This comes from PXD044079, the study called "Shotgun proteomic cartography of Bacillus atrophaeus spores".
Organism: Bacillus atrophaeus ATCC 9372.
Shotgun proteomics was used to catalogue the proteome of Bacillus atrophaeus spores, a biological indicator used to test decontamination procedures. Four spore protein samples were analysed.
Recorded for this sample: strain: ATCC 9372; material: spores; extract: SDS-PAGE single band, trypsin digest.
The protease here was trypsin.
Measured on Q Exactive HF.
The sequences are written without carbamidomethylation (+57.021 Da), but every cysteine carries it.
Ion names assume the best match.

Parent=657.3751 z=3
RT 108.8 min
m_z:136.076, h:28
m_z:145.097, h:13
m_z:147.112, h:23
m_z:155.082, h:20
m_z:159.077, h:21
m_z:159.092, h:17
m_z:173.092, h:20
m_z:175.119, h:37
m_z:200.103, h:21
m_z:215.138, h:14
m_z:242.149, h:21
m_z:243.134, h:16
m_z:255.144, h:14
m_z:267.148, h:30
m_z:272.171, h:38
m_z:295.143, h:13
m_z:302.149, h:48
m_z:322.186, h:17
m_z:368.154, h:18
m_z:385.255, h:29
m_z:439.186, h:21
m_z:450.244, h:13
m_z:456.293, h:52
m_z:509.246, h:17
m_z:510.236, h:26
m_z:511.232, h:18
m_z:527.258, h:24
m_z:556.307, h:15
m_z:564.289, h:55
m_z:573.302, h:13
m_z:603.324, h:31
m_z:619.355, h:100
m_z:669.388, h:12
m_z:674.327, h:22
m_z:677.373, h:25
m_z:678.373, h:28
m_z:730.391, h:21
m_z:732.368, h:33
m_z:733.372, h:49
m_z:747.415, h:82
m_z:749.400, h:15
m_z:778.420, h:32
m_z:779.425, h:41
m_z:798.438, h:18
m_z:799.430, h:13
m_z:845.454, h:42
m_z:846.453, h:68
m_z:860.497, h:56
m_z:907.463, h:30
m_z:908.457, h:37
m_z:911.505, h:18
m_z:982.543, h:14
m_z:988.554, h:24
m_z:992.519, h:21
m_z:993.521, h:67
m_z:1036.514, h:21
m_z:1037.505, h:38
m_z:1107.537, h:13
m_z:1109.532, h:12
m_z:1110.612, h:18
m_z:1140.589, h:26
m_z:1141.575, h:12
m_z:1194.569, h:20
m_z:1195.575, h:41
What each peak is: 136.076: immonium Y; 159.077: a2; 175.119: y1; 255.144: y2-17; 272.171: y2; 385.255: y3; 456.293: y4; 556.307: b5; 619.355: y5; 669.388: b6; 730.391: y6-17; 747.415: y6; 749.400: b13-17^2; 798.438: b7; 860.497: y7; 988.554: y8; 1110.612: b10
Proposed peptide: EGKLQIELAQLQYALPR - 99%
Modified residues: none | Formula: C89H148N24O26 | Calculated mass: 1969.0997 Da | Precursor mass error: +1.9 ppm | Intensity explained: 32% | Bonds covered: 11 of 16 | From protein: GTPase HflX (hflX, A0ABN3Z9Y5) | Position in protein: 122-138 | Precursor neutral mass: 1969.103 Da